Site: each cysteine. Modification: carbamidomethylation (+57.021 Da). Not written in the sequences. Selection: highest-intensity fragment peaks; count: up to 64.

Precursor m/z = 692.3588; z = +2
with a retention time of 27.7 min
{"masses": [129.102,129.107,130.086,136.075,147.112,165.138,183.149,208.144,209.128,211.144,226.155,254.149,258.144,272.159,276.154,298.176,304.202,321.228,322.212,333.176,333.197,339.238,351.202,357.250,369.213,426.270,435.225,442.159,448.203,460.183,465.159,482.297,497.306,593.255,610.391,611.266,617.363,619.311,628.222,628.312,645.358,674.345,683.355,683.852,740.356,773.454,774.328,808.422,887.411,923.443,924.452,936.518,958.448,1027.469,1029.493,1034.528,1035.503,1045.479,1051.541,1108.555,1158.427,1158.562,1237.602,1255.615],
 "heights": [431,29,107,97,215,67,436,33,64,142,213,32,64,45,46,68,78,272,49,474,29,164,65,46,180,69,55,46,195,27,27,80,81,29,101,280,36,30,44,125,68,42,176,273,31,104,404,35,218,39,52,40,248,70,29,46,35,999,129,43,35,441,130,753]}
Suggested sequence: KPISAIYYDGEK [very high]
PTMs: none
Error: -3.7 ppm
Matched intensity: 92%
Backbone bonds with an ion: 11 of 11
Source protein: DNA topoisomerase (ATP-hydrolyzing) (Fjoh_2475, A5FH14)
Species: Flavobacterium johnsoniae
Neutral mass: 1382.703 Da
Order not fixed by the main ion series: none
Peak annotations: y1-H2O at 129.10, y1-NH3 at 130.09, Y immonium at 136.08, y1 at 147.11, PI-CO internal at 183.15, b2-H2O at 208.14, b2-NH3 at 209.13, PI internal at 211.14, b2 at 226.16, ISA-H2O internal at 254.15, y2-H2O at 258.14, ISA internal at 272.16, y2 at 276.15, PIS internal at 298.18, b3-H2O at 321.23, b3-NH3 at 322.21, y3 at 333.18, b3 at 339.24, PISA internal at 369.21, b4 at 426.27, SAIY internal at 435.23, YYD internal at 442.16, y4 at 448.20, YDGE internal at 465.16, PISAI internal at 482.30, b5 at 497.31, y5-H2O at 593.26, b6 at 610.39, y5 at 611.27, b11(2+) at 619.31, y11(2+) at 628.31, PISAIY internal at 645.36, p-H2O(2+) at 683.36, p-NH3(2+) at 683.85, b7 at 773.45, y6 at 774.33, y7 at 887.41, b8 at 936.52, y8 at 958.45, y9-H2O at 1027.47, y9 at 1045.48, b9 at 1051.54, b10 at 1108.56, y10 at 1158.56, b11 at 1237.60, y11 at 1255.62

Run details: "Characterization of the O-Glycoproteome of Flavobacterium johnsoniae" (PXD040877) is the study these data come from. Organism: Flavobacterium johnsoniae UW101. Conditions of this sample: strain: UW101; extract: SDS-PAGE gel bands, trypsin digest. Digestion was done with trypsin. Acquisition instrument: Orbitrap Fusion Lumos.